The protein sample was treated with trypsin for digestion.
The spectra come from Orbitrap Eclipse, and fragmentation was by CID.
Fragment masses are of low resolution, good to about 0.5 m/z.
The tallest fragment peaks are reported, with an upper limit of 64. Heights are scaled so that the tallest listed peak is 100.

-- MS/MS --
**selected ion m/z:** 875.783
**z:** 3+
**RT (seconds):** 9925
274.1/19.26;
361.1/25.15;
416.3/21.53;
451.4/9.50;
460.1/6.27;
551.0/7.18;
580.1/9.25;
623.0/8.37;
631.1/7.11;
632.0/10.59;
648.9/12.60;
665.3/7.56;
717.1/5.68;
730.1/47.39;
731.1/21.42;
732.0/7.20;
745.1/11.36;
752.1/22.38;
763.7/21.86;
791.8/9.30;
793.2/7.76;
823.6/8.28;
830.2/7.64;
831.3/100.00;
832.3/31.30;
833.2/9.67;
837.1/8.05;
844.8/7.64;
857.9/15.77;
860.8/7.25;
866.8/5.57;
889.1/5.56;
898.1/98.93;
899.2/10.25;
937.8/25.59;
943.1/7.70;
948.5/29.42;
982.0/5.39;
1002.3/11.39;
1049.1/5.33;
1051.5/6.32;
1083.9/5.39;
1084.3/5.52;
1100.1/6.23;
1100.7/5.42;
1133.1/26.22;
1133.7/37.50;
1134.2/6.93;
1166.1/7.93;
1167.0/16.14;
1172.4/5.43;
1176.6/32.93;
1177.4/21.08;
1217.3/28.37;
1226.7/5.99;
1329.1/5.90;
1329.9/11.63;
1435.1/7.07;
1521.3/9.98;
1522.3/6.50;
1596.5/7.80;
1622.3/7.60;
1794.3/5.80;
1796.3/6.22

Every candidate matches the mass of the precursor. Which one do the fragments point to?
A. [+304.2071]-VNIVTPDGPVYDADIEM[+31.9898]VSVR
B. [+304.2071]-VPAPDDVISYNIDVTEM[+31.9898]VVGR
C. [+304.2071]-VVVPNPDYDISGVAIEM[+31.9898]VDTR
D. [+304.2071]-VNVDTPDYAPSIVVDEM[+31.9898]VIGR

[+304.2071]-VNIVTPDGPVYDADIEM[+31.9898]VSVR, option A. For the b and y ions, the match counts are 17 for A, 2 for B, 1 for C and 3 for D.

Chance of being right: 90%
Fragment ions: y2 = 274.1, y3 = 361.1, b5^2+ = 416.3, y4 = 460.1, y5 = 623.0, b3 = 631.1, b10^2+ = 648.9, y11^2+ = 665.3, b11^2+ or b4 = 730.1, y6 = 752.1, y13^2+ = 763.7, y14^2+ = 791.8, b13^2+ = 823.6, b5 = 831.3, b5 isotope = 832.3, y16^2+ = 898.1, b15^2+ = 937.8, y17^2+ = 948.5, b16^2+ = 1002.3, y9 = 1051.5, b8 = 1100.7, b18^2+ = 1133.1, b19^2+ = 1176.6, b20-H2O^2+ = 1217.3